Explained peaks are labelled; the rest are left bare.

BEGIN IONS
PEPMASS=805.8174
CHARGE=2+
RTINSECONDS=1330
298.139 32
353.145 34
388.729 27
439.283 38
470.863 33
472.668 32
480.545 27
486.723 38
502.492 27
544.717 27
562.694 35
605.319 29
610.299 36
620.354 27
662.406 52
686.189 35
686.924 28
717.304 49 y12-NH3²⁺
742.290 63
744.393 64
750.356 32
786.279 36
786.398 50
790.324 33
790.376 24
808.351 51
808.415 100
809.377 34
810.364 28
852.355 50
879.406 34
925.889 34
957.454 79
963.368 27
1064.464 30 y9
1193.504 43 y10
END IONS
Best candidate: C(+57.02)QEEDVEMNEEAK, low, 60%

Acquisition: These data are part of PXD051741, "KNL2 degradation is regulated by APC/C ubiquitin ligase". Sample species: Arabidopsis thaliana. Sample details: extract: IgG bead affinity purification, in-gel tryptic digest. Proteins were proteolysed with trypsin. Spectrometer: maXis.